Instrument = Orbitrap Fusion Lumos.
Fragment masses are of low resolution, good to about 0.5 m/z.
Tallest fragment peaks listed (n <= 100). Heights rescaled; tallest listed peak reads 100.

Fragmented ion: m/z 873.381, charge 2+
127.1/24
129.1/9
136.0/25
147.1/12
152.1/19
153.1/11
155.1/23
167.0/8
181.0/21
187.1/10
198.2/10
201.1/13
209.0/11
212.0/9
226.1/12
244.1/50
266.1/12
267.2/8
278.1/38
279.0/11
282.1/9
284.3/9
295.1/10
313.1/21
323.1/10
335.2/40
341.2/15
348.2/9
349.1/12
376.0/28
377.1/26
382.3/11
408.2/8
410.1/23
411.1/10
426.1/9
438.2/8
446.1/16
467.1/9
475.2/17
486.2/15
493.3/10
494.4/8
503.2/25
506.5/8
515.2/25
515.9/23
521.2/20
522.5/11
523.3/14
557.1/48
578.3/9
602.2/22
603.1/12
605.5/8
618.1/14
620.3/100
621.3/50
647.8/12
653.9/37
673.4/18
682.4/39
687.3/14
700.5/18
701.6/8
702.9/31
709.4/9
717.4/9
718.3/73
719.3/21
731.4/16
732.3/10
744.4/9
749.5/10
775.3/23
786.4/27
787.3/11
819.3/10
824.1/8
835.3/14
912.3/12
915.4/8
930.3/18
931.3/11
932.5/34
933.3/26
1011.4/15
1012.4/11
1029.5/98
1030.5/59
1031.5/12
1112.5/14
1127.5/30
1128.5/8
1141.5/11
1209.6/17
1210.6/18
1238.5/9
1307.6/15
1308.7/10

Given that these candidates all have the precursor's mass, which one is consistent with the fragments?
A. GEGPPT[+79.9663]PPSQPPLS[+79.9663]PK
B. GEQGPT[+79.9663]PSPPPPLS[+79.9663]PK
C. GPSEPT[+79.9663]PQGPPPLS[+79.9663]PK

Best fit: A
The number of matched b and y ions is 15 for A, 8 for B and 7 for C.

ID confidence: 0.99
Peak identities: y(6)-H3PO4 620.3; y(10)-H3PO4 1029.5; y(6) 718.3; y(2) or b(3) 244.1; y(9)-H3PO4 932.5; y(10) 1127.5; a(5) 410.1; y(6) isotope 719.3; y(3)-H3PO4 or a(4) 313.1; b(6)-H3PO4 521.2; b(10)-H3PO4 930.3; y(11)-H3PO4 1210.6; y(12)-H3PO4 1307.6; b(4) 341.2; y(5)-H3PO4 523.3; y(8)-H3PO4 835.3; y(1) 147.1; b(10)-H3PO4 isotope 931.3; y(3) 411.1; b(2) 187.1; b(4)-H2O 323.1; b(5) 438.2; y(10) isotope 1128.5; y(8)-H2O 915.4